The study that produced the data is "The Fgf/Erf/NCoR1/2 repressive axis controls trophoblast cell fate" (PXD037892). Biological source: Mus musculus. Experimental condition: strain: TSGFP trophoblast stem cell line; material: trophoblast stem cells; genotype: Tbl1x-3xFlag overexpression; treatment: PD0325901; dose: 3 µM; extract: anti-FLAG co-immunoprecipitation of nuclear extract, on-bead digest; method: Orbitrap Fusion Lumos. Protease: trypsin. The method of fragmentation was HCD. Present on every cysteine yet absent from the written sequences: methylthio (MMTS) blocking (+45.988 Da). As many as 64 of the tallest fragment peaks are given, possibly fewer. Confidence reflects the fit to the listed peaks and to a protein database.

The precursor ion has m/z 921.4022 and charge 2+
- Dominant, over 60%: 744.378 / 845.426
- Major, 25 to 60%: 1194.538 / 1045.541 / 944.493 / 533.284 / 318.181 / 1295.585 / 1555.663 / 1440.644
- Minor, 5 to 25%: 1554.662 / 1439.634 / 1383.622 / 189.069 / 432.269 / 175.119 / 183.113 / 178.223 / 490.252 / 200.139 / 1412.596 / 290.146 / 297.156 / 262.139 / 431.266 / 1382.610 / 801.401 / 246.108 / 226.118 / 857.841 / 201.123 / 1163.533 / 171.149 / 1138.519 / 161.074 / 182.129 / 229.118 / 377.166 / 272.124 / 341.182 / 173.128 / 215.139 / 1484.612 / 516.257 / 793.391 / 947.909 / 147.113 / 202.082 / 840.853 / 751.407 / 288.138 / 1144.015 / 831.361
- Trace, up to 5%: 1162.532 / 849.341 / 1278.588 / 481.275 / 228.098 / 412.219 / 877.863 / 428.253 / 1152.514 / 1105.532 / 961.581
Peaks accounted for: 175.12 y1 +R; 533.28 y4 +PNF; 744.38 y6 +PN; 845.43 y7 +T; 944.49 y8 +V; 1045.54 y9 +T; 1194.54 y10 +C; 1295.59 y11 +T; 1382.61 y12 +S; 1439.63 y13 +G; 1554.66 y14 +D; 189.07 b2 +GM; 288.14 b3 +V; 516.26 y4-NH3; 161.07 a2; 173.13 internal TV-CO; 183.11 internal TV-H2O; 201.12 internal TV; 228.10 internal GST-H2O; 246.11 internal GST; 272.12 internal VDG; 412.22 internal VTPN; 1383.62 y12 13C; 1440.64 y13 13C; 1555.66 y14 13C
Likeliest peptide: GMVDGSTCTVTPNPNFR
Probability correct: 99%
Not ruled out: none
PTMs: only the fixed ones | Calculated monoisotopic mass: 1840.7906 Da | Matched intensity: 65% | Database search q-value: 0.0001 | Source protein: Midasin (Mdn1, A2ANY6) | Position in protein: 2266-2282 | Organism: Mus musculus | Order not fixed by the main ion series: G1-M2, P12-N13, P14-F16